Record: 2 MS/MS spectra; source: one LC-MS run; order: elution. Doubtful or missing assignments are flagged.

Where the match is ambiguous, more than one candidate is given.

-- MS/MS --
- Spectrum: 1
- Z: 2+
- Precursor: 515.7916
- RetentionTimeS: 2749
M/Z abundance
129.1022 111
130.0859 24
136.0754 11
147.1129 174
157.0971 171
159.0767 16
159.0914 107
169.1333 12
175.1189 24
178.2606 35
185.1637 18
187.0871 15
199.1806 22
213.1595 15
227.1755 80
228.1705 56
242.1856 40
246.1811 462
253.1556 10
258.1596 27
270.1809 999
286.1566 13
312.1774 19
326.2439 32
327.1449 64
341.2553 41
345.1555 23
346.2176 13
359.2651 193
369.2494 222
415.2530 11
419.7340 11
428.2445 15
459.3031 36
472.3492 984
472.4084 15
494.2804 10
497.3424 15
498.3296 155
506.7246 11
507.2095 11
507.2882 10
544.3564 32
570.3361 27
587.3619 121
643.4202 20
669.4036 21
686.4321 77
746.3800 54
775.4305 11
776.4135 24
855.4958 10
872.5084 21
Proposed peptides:
* GTWVQLK(+43.01)R, probability 0.40
* something else, probability 0.60
Peak assignments: 175.1189: y1, 346.2176: y2, 459.3031: y3, 587.3619: y4, 686.4321: y5, 872.5084: y6, 159.0767: b2, 345.1555: b3, 570.3361: y4-NH3, 669.4036: y5-NH3, 428.2445: y6-NH3++, 327.1449: b3-H2O, 419.7340: b7-H2O++, 159.0914: W immonium

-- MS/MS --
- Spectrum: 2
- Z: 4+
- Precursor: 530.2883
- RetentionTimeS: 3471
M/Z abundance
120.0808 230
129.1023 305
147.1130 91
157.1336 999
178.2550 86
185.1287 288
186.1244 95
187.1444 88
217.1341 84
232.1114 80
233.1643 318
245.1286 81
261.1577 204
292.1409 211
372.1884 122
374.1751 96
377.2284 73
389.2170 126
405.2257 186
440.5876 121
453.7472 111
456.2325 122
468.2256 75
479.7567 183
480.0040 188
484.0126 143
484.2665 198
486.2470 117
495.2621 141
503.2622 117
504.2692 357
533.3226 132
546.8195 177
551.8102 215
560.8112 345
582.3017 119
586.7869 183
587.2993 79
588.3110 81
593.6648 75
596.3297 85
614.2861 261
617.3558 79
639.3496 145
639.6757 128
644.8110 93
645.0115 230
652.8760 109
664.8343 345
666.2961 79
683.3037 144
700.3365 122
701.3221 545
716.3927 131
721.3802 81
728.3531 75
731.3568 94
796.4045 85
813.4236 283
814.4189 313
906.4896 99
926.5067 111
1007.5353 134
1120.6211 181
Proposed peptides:
* ALPGHLKPFETLLSQ(-17.03)NQGGK, probability 0.30
* ALPGHLKPFETLLSQN(-17.03)QGGK, probability 0.10
* something else, probability 0.60
The peaks do not settle the modification site.
Peak assignments, taking the likeliest candidate: 147.1130: y1, 261.1577: y3, 389.2170: y4, 503.2622: y5, 614.2861: y6, 701.3221: y7, 814.4189: y8, 185.1287: b2, 596.3297: b11++, 652.8760: b12++, 129.1023: y1-H2O, 186.1244: y2-H2O, 372.1884: y4-NH3, 683.3037: y7-H2O, 796.4045: y8-H2O, 813.4236: y15-NH3++, 157.1336: a2, 292.1409: internal PGH, 374.1751: internal PFE, 405.2257: internal LPGH, 533.3226: internal PGHLK, 120.0808: F immonium

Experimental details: The sample was taken from Mus musculus. The study profiles the protein composition of 80S monosomes purified from nine adult mouse tissues to look for tissue-specific ribosome heterogeneity. It also profiles testes at 1, 2, 3 and 4 weeks after birth to follow ribosome composition during testis development. Experimental condition: material: liver; time: adult; extract: 80S ribosome (monosome) proteins. Proteins were proteolysed with trypsin. Fragment spectra were generated by HCD and measured on Orbitrap Fusion Lumos.